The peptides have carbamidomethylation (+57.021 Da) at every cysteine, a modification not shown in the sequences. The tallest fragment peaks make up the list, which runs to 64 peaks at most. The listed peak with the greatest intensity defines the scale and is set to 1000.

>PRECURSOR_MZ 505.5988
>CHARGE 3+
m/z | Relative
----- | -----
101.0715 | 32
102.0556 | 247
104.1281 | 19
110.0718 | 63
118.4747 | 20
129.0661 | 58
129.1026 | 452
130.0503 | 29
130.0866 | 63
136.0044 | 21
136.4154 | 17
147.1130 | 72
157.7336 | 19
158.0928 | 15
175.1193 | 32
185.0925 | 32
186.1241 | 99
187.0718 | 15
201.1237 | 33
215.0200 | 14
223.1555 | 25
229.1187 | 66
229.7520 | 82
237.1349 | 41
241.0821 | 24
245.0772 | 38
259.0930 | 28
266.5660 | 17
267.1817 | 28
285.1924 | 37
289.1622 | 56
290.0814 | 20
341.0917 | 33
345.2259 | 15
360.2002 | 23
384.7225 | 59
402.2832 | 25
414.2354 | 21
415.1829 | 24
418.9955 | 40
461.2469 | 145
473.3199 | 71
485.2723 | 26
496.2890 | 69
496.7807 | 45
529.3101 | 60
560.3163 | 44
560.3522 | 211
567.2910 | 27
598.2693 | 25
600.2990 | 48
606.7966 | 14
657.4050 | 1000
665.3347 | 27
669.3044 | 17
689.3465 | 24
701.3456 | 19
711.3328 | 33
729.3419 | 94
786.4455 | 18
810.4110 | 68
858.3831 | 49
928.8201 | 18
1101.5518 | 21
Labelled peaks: y1 147.1130, y3 402.2832, y4 473.3199, y5 560.3522, y6 657.4050, y7 786.4455, y10 1101.5518, y12(2+) 665.3347, b2 186.1241, b3 285.1924, b4 414.2354, b5 485.2723, b6 600.2990, b7 729.3419, b8 858.3831, b12(2+) 606.7966, y1-H2O 129.1026, y1-NH3 130.0866, y7-H2O(2+) 384.7225, b3-H2O 267.1817, b7-H2O 711.3328, a7 701.3456, internal PS 185.0925, internal AD 187.0718, internal VE-CO 201.1237, internal VE 229.1187, internal EE-H2O 241.0821, internal DE 245.0772, internal EE 259.0930, internal VEAD 415.1829, immonium E 102.0556
Best match: GKVEADEEPSAVRK
Probability: 0.99
PTMs: none; Elemental formula: C63H107N19O24; Intensity explained: 71%; Cleavages seen: 12 of 13; Organism: Mus musculus; Neutral mass: 1513.775 Da; Stretches of unproven order: G1-K2

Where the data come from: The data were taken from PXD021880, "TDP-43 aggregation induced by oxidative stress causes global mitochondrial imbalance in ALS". The sample was taken from Mus musculus. The proteins underwent trypsin digestion. Instrument | Q Exactive HF. Fragment peaks have been charge-reduced to 1+ wherever their charge could be determined.